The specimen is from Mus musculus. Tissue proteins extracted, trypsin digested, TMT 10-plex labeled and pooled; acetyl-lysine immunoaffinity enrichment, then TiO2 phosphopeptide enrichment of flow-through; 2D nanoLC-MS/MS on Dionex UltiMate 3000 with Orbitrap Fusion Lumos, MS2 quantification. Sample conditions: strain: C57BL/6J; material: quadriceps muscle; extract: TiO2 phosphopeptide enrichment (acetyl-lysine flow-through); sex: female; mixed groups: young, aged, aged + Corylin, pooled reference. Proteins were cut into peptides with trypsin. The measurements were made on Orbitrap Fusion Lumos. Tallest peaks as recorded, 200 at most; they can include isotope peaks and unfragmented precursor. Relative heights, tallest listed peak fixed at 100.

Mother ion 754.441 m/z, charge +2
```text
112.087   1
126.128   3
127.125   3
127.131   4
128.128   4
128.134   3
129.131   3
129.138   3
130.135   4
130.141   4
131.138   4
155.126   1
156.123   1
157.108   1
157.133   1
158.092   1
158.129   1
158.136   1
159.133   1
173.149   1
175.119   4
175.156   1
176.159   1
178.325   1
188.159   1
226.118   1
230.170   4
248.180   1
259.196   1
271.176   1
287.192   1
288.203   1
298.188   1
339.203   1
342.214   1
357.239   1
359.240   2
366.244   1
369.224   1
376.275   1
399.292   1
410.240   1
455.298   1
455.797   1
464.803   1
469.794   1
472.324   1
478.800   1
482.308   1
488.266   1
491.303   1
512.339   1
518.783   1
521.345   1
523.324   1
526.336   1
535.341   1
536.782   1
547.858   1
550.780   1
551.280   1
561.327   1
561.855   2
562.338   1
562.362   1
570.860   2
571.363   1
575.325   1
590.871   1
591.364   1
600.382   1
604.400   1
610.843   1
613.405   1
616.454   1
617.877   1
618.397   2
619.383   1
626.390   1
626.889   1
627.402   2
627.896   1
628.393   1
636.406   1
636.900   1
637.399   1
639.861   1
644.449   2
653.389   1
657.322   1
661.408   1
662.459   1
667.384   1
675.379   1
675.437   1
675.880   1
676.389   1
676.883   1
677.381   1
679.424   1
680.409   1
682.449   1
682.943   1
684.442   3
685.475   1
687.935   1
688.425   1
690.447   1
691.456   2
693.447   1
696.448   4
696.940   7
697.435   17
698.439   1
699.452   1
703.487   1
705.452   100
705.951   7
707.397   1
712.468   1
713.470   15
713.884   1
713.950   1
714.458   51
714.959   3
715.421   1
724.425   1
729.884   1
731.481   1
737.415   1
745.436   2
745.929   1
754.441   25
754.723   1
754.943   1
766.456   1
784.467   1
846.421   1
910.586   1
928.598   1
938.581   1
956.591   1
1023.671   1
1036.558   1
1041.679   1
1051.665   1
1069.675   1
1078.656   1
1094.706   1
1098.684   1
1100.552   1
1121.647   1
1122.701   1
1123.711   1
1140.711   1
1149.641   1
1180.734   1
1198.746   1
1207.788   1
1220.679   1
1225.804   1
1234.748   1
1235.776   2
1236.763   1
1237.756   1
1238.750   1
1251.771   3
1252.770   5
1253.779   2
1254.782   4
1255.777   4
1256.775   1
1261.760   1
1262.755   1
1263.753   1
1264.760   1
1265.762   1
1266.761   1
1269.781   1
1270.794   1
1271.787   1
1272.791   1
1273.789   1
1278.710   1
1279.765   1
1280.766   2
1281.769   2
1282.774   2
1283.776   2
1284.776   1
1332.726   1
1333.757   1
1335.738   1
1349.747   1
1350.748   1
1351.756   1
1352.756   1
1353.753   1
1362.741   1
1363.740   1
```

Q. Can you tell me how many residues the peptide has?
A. A total of 9 residues.

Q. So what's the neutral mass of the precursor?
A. Neutral mass = 2 × (m/z − 1.00728) = 1506.867 Da.

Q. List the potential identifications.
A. {"(tmt)-GK(tmt)S(ph)PQLALR": "confident"}

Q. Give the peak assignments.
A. 175.119 (y1), 288.203 (y2), 359.240 (y3), 472.324 (y4), 600.382 (y5), 697.435 (y6), 287.192 (b1), 644.449 (b2), 1036.558 (b5), 518.783 (b5++), 1149.641 (b6), 575.325 (b6++), 1220.679 (b7), 610.843 (b7++), 1333.757 (b8), 667.384 (b8++), 157.108 (y1-H2O), 158.092 (y1-NH3), 271.176 (y2-NH3), 342.214 (y3-NH3), 455.298 (y4-NH3), 680.409 (y6-NH3), 766.456 (y7-H3PO4), 846.421 (y7-H2O), 713.470 (b3-H3PO4), 938.581 (b5-H3PO4), 469.794 (b5-H3PO4++), 1051.665 (b6-H3PO4), 526.336 (b6-H3PO4++), 1122.701 (b7-H3PO4), 561.855 (b7-H3PO4++), 1235.776 (b8-H3PO4), 618.397 (b8-H3PO4++), 259.196 (a1), 616.454 (a2), 1121.647 (a6), 705.452 (p-H3PO4++), 745.436 (p-H2O++), 754.441 (p++), 226.118 (int PQ), 339.203 (int PQL), 410.240 (int PQLA), 523.324 (int PQLAL), 112.087 (immonium R-NH3), 230.170 (whole tag), 126.128 (tag reporter), 127.125 (tag reporter), 127.131 (tag reporter), 128.128 (tag reporter), 128.134 (tag reporter), 129.131 (tag reporter), 129.138 (tag reporter), 130.135 (tag reporter), 130.141 (tag reporter), 131.138 (tag reporter), 562.362 (b7-H3PO4++ M+1), 698.439 (y6 M+1), 705.951 (p-H3PO4++ M+1), 754.943 (p++ M+1), 1123.711 (b7-H3PO4 M+1)

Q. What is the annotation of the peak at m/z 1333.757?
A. The signal at m/z 1333.757 corresponds to b8, namely the first 8 residues (GKSPQLAL), charge 1+.